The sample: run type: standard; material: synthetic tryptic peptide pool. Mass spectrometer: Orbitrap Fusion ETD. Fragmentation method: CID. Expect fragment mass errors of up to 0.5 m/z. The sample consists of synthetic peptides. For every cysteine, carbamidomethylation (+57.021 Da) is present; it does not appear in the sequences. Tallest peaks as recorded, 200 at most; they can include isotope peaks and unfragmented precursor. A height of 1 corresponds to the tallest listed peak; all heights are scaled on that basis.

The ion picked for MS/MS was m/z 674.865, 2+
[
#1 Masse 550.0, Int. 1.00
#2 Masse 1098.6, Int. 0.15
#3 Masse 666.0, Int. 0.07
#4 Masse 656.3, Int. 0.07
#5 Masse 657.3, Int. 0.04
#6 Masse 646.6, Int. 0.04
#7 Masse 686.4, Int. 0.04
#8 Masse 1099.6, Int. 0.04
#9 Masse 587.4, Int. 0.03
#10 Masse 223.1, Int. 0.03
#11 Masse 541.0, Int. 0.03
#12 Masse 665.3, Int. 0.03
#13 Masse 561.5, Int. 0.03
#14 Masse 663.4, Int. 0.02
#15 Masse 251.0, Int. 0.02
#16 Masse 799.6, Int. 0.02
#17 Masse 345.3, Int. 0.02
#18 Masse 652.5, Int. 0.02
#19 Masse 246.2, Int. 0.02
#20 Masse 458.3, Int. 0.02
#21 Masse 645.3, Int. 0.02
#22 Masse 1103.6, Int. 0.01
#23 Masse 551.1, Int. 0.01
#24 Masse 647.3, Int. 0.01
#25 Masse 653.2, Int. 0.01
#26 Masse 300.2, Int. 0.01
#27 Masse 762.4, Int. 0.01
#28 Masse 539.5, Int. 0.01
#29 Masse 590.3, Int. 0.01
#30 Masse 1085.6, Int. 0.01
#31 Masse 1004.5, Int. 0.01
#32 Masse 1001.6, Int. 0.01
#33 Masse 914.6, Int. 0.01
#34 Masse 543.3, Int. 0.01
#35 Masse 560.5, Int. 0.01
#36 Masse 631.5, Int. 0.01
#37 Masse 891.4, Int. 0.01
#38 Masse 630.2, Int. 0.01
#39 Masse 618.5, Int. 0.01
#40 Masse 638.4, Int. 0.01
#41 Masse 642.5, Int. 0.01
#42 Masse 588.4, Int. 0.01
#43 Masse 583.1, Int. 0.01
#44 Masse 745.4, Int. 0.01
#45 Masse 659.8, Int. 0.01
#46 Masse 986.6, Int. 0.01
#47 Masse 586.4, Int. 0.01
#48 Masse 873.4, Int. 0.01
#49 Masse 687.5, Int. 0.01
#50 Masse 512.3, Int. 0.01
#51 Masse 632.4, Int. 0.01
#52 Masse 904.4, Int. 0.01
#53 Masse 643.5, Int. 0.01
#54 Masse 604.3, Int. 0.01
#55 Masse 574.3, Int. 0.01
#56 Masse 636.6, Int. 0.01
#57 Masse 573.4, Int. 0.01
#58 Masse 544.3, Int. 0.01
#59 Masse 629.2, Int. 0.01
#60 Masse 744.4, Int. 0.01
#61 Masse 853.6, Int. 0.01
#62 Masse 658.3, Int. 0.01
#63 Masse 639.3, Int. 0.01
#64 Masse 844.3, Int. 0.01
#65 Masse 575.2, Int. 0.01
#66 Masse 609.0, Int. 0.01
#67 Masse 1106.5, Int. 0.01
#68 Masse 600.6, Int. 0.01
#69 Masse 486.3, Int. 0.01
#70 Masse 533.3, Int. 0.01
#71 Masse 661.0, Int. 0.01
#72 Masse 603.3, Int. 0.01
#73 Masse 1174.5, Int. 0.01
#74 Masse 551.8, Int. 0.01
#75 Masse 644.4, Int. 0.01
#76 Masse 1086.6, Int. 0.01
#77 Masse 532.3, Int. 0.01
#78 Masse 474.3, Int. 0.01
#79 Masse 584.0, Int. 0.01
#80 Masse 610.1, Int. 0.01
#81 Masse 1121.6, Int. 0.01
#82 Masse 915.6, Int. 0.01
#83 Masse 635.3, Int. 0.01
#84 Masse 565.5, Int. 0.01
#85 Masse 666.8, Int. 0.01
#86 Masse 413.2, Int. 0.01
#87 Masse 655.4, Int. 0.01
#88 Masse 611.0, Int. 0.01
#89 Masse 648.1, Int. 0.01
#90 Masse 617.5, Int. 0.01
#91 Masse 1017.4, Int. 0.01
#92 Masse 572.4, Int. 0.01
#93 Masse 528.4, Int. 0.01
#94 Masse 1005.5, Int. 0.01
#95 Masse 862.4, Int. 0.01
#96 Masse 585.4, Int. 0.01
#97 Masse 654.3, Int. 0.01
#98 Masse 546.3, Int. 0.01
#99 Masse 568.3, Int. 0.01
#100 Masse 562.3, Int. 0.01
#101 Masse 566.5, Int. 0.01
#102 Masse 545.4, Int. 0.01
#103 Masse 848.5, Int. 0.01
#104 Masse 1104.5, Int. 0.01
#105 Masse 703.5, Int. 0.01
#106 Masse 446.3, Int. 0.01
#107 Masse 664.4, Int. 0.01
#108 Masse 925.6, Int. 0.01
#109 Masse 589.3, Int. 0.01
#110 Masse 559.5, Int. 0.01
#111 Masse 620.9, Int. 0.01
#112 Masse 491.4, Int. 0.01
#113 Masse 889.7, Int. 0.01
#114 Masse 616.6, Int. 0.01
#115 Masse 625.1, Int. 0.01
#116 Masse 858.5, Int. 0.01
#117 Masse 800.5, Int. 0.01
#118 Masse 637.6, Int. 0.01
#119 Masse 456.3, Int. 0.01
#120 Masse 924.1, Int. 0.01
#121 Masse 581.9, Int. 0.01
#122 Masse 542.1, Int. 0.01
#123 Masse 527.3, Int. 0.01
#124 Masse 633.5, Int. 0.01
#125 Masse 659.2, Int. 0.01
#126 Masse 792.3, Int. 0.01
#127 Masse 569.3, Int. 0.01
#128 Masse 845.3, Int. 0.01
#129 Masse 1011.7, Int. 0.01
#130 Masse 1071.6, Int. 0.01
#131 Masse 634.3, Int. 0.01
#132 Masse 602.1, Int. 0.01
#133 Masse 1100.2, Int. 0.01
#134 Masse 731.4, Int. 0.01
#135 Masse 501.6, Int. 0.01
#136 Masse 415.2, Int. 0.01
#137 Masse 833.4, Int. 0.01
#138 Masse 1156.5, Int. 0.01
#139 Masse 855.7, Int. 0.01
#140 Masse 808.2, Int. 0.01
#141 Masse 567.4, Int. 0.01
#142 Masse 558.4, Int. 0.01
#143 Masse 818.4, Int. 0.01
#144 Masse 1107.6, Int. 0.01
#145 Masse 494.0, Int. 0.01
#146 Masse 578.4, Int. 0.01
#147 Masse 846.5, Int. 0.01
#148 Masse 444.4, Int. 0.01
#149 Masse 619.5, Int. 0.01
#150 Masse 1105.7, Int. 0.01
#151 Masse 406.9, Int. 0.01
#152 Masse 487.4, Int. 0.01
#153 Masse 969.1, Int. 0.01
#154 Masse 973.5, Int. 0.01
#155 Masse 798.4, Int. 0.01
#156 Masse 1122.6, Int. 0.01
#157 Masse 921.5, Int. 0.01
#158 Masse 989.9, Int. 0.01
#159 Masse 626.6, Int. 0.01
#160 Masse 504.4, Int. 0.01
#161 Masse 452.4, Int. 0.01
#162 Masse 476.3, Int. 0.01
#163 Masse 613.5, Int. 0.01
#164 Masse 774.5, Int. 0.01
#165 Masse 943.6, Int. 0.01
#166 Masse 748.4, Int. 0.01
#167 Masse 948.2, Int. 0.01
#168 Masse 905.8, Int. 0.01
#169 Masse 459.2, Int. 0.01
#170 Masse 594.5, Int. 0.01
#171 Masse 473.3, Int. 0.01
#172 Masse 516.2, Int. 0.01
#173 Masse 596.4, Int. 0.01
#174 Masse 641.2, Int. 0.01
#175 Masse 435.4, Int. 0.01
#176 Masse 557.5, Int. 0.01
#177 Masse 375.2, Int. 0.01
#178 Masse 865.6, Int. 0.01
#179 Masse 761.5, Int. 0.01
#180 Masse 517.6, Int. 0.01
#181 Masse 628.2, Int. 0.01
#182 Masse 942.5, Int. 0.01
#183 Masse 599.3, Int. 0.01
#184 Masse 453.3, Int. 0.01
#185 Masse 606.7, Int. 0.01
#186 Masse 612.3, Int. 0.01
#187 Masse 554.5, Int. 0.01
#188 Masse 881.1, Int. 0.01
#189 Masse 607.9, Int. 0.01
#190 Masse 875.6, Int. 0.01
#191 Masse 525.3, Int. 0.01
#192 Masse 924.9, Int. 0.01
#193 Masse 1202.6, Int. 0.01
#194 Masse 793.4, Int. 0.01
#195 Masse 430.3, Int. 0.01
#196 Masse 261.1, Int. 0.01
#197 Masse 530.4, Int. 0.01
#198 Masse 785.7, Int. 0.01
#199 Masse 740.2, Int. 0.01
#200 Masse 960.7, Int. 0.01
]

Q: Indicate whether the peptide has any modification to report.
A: The answer is no.

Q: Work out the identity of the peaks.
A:
  587.4 y5
  686.4 y6 +V
  1098.6 y10
  550.0 y10^2+
  251.0 b2 +YS
  663.4 b6
  541.0 y10-18^2+
  223.1 a2
  666.0 prec-18^2+
  588.4 y5 13C
  664.4 b6 13C
  687.5 y6 13C
  1099.6 y10 13C

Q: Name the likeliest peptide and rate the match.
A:
#1 YSPSDLVELVAR, confident

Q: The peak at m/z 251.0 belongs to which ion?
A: The peak at m/z 251.0 is assigned to b2, which represents the first 2 residues (YS), charge 1+.

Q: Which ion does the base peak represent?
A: m/z 550.0 is labelled y10^2+, which refers to the last 10 residues (PSDLVELVAR), charge 2+.

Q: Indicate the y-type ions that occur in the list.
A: y5, y6 and y10.